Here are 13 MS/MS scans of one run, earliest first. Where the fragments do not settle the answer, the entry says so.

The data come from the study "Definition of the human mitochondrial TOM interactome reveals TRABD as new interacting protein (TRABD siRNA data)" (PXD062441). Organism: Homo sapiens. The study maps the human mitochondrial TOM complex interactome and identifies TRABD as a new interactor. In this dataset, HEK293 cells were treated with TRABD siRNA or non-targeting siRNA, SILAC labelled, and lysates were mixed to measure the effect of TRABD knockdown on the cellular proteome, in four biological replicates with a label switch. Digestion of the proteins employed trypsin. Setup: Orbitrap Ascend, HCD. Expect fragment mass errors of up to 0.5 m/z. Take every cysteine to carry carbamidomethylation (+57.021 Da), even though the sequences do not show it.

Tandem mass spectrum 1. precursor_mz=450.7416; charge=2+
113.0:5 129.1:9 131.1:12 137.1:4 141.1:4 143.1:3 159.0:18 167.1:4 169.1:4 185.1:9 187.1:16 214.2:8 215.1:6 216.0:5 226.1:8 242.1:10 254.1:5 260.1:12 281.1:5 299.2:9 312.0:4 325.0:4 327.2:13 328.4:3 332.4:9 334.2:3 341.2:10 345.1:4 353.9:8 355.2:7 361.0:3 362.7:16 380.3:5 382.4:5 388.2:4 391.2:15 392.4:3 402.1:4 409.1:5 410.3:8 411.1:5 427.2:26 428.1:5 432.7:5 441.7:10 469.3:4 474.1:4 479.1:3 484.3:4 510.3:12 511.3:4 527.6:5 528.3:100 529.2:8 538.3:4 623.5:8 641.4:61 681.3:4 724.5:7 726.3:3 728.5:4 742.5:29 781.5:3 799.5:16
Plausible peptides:
  TGTLTQNR[+10.0083] (confidence 99%)
Mods: a heavy SILAC label on R8 | Chemical formula: C29[13C]6H63N9[15N]4O14 | Share of listed intensity explained: 63% | Precursor neutral mass: 899.469 Da | Residues whose order the peaks leave open: none
Identified fragments: 528.3 (y(4)); 641.4 (y(5)); 742.5 (y(6)); 427.2 (y(3)); 159.0 (b(2)); 362.7 (y(6)-H2O 2+); 799.5 (y(7)); 391.2 (y(7)-H2O 2+); 260.1 (b(3)); 510.3 (y(4)-H2O); 131.1 (a(2)); 441.7 (precursor-H2O 2+); 242.1 (b(3)-H2O); 185.1 (y(1)); 299.2 (y(2)); 529.2 (y(4) M+1); 355.2 (b(4)-H2O); 724.5 (y(6)-H2O); 428.1 (y(3) M+1); 281.1 (y(2)-H2O); 141.1 (b(2)-H2O); 781.5 (y(7)-H2O)

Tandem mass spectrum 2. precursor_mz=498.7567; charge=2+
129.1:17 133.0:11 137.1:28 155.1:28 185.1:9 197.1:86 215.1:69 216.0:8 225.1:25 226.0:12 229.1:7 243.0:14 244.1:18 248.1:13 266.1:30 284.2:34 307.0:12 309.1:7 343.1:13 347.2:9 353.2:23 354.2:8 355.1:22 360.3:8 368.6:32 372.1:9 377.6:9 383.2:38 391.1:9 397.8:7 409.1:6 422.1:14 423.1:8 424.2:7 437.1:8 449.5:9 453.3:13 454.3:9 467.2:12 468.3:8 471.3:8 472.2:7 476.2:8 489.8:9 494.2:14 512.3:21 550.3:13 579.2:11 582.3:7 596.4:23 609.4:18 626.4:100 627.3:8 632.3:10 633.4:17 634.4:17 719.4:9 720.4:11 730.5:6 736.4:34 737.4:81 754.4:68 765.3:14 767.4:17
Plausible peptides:
  ELQNEVEK[+8.0142] (confidence 99%)
Mods: a heavy SILAC label on K8 | Chemical formula: C35[13C]6H69N9[15N]2O17 | Share of listed intensity explained: 49% | Precursor neutral mass: 995.499 Da | Residues whose order the peaks leave open: E1-L2
Identified fragments: 626.4 (y(5)); 737.4 (y(6)-NH3); 215.1 (a(2)); 754.4 (y(6)); 383.2 (y(3)); 284.2 (y(2)); 137.1 (y(1)-H2O); 155.1 (y(1)); 225.1 (b(2)-H2O); 353.2 (b(3)-H2O); 596.4 (b(5)-H2O); 512.3 (y(4)); 609.4 (y(5)-NH3); 243.0 (b(2)); 343.1 (a(3)); 467.2 (b(4)-H2O); 489.8 (precursor-H2O 2+); 627.3 (y(5) M+1)

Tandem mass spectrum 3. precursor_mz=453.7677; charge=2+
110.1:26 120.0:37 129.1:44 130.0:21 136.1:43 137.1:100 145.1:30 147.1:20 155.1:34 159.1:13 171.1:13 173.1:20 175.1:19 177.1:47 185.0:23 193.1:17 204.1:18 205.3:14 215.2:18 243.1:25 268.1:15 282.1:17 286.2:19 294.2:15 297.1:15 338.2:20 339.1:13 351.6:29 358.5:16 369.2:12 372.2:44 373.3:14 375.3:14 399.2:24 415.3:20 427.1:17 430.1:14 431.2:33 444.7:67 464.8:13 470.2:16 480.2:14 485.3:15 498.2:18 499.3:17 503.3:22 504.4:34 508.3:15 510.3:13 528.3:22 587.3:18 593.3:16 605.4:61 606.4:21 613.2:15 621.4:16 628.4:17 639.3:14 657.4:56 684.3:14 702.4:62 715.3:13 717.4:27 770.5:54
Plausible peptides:
  K[+8.0142]LEELMK[+8.0142] (confidence 90%)
  K[+8.0142]IEELMK[+8.0142] (confidence 5%)
Mods: a heavy SILAC label on K1 and a heavy SILAC label on K7 | Chemical formula: C27[13C]12H71N5[15N]4O12S | Share of listed intensity explained: 28% | Precursor neutral mass: 905.521 Da | Residues whose order the peaks leave open: none
Identified fragments (best match): 137.1 (y(1)-H2O); 444.7 (precursor-H2O 2+); 657.4 (y(5)); 770.5 (y(6)); 155.1 (y(1)); 399.2 (y(3)); 528.3 (y(4)); 286.2 (y(2)); 621.4 (b(5)); 508.3 (b(4)); 268.1 (y(2)-H2O); 639.3 (y(5)-H2O); 510.3 (y(4)-H2O)

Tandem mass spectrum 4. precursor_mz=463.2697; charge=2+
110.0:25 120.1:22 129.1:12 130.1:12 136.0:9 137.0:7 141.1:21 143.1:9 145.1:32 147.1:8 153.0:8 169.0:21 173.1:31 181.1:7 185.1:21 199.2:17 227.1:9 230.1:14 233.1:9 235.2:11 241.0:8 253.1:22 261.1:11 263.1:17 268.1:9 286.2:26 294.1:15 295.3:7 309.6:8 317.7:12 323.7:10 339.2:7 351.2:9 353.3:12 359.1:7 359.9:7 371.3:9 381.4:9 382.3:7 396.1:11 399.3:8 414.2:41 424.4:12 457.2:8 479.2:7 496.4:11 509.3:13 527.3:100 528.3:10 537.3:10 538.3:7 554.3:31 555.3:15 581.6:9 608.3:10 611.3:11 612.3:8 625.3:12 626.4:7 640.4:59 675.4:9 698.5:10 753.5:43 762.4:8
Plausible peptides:
  TALILGGDR[+10.0083] (confidence 99%)
Mods: a heavy SILAC label on R9 | Chemical formula: C33[13C]6H70N8[15N]4O13 | Share of listed intensity explained: 42% | Precursor neutral mass: 924.525 Da | Residues whose order the peaks leave open: T1-A2
Identified fragments: 527.3 (y(5)); 640.4 (y(6)); 753.5 (y(7)); 414.2 (y(4)); 145.1 (a(2)); 173.1 (b(2)); 286.2 (b(3)); 185.1 (y(1)); 509.3 (y(5)-H2O); 608.3 (b(7)-H2O); 528.3 (y(5) M+1); 268.1 (b(3)-H2O); 399.3 (b(4)); 339.2 (y(3)-H2O); 626.4 (b(7))

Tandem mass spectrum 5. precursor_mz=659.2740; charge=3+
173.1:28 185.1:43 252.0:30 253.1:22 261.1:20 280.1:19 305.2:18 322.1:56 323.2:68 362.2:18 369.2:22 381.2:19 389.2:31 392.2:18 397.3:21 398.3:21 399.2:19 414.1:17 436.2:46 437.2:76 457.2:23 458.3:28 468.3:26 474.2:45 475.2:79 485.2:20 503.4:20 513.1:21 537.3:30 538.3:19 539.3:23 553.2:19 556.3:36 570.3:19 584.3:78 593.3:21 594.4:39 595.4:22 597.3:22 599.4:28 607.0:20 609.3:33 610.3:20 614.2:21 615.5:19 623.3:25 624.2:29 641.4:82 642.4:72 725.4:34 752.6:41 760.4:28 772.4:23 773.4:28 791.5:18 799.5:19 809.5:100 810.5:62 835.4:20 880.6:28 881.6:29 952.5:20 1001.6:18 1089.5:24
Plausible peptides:
  LQTEAQEDDWYDCHR[+10.0083] (confidence 35%)
  none of these (confidence 65%)
Precursor neutral mass: 1974.800 Da
Identified fragments: 322.1 (y(2)); 436.2 (y(9) 3+); 185.1 (y(1)); 752.6 (y(11) 2+); 760.4 (y(5)); 458.3 (b(8) 2+); 597.3 (y(4)); 305.2 (y(2)-NH3)

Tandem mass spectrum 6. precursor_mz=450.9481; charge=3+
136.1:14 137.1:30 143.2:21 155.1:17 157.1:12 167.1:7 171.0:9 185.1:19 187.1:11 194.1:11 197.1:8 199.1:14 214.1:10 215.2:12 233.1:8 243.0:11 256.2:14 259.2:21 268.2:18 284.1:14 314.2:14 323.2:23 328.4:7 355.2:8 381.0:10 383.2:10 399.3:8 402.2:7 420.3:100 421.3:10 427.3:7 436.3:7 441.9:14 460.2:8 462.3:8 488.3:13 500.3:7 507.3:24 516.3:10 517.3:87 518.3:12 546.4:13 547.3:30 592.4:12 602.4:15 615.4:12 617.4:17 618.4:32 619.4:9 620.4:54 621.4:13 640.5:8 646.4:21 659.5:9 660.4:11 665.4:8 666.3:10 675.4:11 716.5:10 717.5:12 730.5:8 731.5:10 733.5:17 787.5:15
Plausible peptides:
  GK[+8.0142]LEAIITPPPAK[+8.0142] (confidence 99%)
Mods: a heavy SILAC label on K2 and a heavy SILAC label on K13 | Chemical formula: C50[13C]12H107N11[15N]4O17 | Share of listed intensity explained: 47% | Precursor neutral mass: 1349.822 Da | Residues whose order the peaks leave open: G1-K2, L3-E4, P11-A12
Identified fragments: 420.3 (y(4)); 517.3 (y(5)); 620.4 (b(6)); 618.4 (y(6)); 137.1 (y(1)-H2O); 507.3 (b(5)); 323.2 (y(3)); 733.5 (b(7)); 155.1 (y(1)); 602.4 (b(6)-H2O); 621.4 (b(6) M+1); 518.3 (y(5) M+1); 194.1 (b(2)); 731.5 (y(7)); 421.3 (y(4) M+1); 619.4 (y(6) M+1); 436.3 (b(4)); 402.2 (y(4)-H2O); 500.3 (y(5)-NH3)

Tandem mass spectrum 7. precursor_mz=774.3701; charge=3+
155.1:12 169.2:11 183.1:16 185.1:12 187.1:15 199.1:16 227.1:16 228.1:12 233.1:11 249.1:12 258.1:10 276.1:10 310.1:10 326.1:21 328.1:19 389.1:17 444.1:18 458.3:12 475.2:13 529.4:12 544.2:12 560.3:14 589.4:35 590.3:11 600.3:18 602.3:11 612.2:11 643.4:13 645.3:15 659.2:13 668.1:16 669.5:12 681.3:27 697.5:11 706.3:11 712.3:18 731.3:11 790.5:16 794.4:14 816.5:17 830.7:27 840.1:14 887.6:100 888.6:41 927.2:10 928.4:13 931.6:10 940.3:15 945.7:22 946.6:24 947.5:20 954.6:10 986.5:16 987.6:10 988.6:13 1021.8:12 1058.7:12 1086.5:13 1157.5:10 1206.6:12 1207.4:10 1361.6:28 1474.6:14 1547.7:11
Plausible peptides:
  VDLNSNGFICDYELHELFK[+8.0142] (confidence 99%)
Mods: a heavy SILAC label on K19 | Chemical formula: C98[13C]6H153N23[15N]2O33S | Share of listed intensity explained: 22% | Precursor neutral mass: 2320.088 Da | Residues whose order the peaks leave open: V1-L3, G7-F8, C10-D11, Y12-E13, L14-H15, E16-F18
Identified fragments: 1361.6 (y(10)); 681.3 (y(5) or y(10) 2+); 328.1 (b(3)); 187.1 (a(2)); 940.3 (y(15) 2+); 840.1 (y(13) 2+); 1474.6 (y(11)); 794.4 (y(6)); 988.6 (y(16)-H2O 2+); 643.4 (b(6)); 1086.5 (y(8)); 529.4 (b(5)); 544.2 (y(4)); 155.1 (y(1)); 310.1 (b(3)-H2O)

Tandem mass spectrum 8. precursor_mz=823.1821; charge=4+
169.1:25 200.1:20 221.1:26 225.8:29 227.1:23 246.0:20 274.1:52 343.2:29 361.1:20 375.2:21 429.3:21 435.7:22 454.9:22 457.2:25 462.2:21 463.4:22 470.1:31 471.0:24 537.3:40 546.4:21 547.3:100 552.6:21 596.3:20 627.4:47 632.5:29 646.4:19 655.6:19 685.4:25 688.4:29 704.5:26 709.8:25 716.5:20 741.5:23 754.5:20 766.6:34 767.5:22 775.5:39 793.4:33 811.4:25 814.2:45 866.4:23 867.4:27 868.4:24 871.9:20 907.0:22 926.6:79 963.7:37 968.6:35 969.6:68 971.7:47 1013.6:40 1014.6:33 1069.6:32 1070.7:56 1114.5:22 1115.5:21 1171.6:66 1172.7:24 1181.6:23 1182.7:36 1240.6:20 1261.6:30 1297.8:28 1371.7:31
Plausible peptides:
  K[+8.0142]PAAGLSAAPVPTAPAAGAPLMDFGNDFVPPAPR[+10.0083] (confidence 90%)
Mods: a heavy SILAC label on K1 and a heavy SILAC label on R34 | Chemical formula: C137[13C]12H231N33[15N]6O42S | Share of listed intensity explained: 22% | Precursor neutral mass: 3288.699 Da | Residues whose order the peaks leave open: K1-L6, S7-A8, P10-V11, P12-A14, P15-N26, P31-R34
Identified fragments: 547.3 (y(5)); 274.1 (y(5) 2+ or b(6) 2+); 971.7 (b(11)); 775.5 (b(9)); 1182.7 (b(26)-H2O 2+); 793.4 (y(7)); 225.8 (y(4) 2+); 704.5 (b(8)); 454.9 (y(8) 2+); 546.4 (b(6)); 1240.6 (b(14)); 646.4 (y(6))

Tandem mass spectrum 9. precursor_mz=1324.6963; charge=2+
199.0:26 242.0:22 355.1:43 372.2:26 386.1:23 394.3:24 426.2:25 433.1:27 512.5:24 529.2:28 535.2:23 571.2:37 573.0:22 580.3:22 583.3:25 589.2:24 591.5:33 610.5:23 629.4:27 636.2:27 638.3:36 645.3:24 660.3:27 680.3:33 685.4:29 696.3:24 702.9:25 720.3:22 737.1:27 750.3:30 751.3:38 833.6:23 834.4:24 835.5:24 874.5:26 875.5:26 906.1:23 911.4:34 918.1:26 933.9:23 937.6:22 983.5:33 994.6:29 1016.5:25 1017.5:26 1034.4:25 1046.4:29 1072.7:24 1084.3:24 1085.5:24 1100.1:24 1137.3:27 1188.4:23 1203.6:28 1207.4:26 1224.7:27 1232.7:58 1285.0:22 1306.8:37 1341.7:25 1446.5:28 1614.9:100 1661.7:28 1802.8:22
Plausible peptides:
  ITFTGEADQAPGVEPGDIVLLLQEK[+8.0142] (confidence 90%)
Mods: a heavy SILAC label on K25 | Chemical formula: C112[13C]6H190N26[15N]2O40 | Share of listed intensity explained: 24% | Precursor neutral mass: 2647.378 Da | Residues whose order the peaks leave open: I1-A7, Q9-A10, P11-G12, V13-E14, P15-V19, L21-K25
Identified fragments: 1614.9 (y(15)); 1232.7 (y(11)); 751.3 (y(6)); 638.3 (y(5)); 750.3 (y(14)-H2O 2+); 1017.5 (b(10)-NH3); 1034.4 (b(10)); 1016.5 (b(10)-H2O); 394.3 (y(3)-H2O); 835.5 (b(8)); 1188.4 (b(12)); 720.3 (b(7))

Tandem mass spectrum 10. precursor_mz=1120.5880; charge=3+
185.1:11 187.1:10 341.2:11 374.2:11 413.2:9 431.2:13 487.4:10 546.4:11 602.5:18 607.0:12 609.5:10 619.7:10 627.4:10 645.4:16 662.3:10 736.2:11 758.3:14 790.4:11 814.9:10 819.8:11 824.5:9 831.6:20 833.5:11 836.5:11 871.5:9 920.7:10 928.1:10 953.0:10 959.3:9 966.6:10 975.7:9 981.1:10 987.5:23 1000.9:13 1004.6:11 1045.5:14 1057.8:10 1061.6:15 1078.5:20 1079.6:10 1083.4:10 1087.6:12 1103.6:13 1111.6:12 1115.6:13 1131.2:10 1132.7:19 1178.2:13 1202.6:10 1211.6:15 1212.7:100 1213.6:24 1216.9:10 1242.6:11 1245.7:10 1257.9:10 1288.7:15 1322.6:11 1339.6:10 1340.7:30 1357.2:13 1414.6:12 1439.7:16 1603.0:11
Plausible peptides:
  MLSQPYLLDPSITLGQYVQPQGVSVVDFVR[+10.0083] (confidence 90%)
Mods: a heavy SILAC label on R30 | Chemical formula: C147[13C]6H241N33[15N]4O45S | Share of listed intensity explained: 39% | Precursor neutral mass: 3358.742 Da | Residues whose order the peaks leave open: M1-L7, L8-D9, P10-S11, I12-Q16, G22-V25, F28-V29
Identified fragments: 1212.7 (y(11)); 1340.7 (y(12)); 1213.6 (y(11) M+1); 987.5 (y(9)); 645.4 (y(5)); 1439.7 (y(13)); 1061.6 (b(9)); 431.2 (y(3)); 1178.2 (b(21)-H2O 2+); 1115.6 (y(10)); 607.0 (y(11) 2+); 1603.0 (y(14)); 1322.6 (y(12)-H2O); 833.5 (b(7)); 185.1 (y(1)); 546.4 (y(4)); 1245.7 (b(11)); 413.2 (y(3)-H2O)

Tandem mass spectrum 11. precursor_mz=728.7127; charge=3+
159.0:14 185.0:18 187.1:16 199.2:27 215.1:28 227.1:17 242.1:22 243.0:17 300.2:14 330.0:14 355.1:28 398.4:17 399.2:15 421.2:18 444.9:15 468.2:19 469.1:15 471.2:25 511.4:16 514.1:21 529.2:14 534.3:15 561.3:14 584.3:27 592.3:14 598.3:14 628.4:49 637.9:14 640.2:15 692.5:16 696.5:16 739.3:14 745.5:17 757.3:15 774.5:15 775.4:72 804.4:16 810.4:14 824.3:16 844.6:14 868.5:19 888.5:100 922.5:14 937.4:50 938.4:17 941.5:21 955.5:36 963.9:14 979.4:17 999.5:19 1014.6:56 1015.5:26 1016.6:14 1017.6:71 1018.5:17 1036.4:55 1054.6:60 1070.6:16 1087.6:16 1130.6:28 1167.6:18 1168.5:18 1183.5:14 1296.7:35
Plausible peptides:
  ILACHGTDSVLELFCILSK[+8.0142] (confidence 99%)
Mods: a heavy SILAC label on K19 | Chemical formula: C90[13C]6H158N22[15N]2O29S2 | Share of listed intensity explained: 53% | Precursor neutral mass: 2183.116 Da | Residues whose order the peaks leave open: A3-D8, S18-K19
Identified fragments: 888.5 (y(7)); 775.4 (y(6)); 1017.6 (y(8)); 1054.6 (b(10)); 1036.4 (y(18) 2+); 937.4 (b(9)-H2O); 628.4 (y(5)); 955.5 (b(9)); 1296.7 (b(12)); 1130.6 (y(9)); 355.1 (y(3)); 584.3 (b(11) 2+); 199.2 (a(2)); 242.1 (y(2)); 468.2 (y(4)); 868.5 (b(8)); 1167.6 (b(11)); 979.4 (y(17) 2+); 938.4 (b(9)-H2O M+1); 227.1 (b(2)); 1018.5 (y(8) M+1); 696.5 (b(13)-H2O 2+); 444.9 (y(7) 2+)

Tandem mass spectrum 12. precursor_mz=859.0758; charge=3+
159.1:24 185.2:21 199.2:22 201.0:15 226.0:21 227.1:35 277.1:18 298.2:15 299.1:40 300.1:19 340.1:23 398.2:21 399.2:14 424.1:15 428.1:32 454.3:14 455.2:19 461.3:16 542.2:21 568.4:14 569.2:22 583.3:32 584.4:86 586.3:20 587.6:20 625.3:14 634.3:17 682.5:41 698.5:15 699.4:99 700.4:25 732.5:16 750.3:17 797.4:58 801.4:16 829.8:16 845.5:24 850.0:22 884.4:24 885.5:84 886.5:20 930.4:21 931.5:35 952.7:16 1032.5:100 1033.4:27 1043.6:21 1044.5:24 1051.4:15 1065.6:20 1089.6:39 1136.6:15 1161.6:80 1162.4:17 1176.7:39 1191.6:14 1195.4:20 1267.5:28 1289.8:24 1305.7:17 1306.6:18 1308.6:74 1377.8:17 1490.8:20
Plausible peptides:
  VK[+8.0142]EFGIDPQNMFEFWDWVGGR[+10.0083] (confidence 99%)
Mods: a heavy SILAC label on K2 and a heavy SILAC label on R21 | Chemical formula: C108[13C]12H165N23[15N]6O32S | Share of listed intensity explained: 52% | Precursor neutral mass: 2574.206 Da | Residues whose order the peaks leave open: V1-I6, P8-N10
Identified fragments: 1032.5 (y(8)); 699.4 (y(6)); 584.4 (y(5)); 885.5 (y(7)); 1161.6 (y(9)); 1308.6 (y(10)); 797.4 (b(7)); 682.5 (b(6)); 299.1 (y(3)); 1089.6 (b(17) 2+); 1267.5 (b(11)); 1033.4 (y(8) M+1); 700.4 (y(6) M+1); 159.1 (imm. W); 185.2 (y(1)); 398.2 (y(4)); 930.4 (b(15)-NH3 2+ or b(15)-H2O 2+); 886.5 (y(7) M+1); 1162.4 (y(9) M+1); 634.3 (b(11) 2+); 1136.6 (b(10))

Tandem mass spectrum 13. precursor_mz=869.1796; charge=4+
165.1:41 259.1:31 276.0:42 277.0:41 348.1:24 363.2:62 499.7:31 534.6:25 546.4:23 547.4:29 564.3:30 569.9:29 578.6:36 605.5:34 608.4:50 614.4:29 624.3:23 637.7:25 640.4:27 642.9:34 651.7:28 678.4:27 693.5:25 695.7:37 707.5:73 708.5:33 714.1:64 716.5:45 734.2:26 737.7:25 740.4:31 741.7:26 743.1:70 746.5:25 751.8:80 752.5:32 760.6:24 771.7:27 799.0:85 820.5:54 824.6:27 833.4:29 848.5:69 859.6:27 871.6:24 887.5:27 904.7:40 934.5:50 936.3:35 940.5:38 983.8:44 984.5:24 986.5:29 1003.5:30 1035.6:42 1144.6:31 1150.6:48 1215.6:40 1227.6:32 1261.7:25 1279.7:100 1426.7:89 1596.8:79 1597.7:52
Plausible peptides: no reliable match
Precursor neutral mass: 3472.689 Da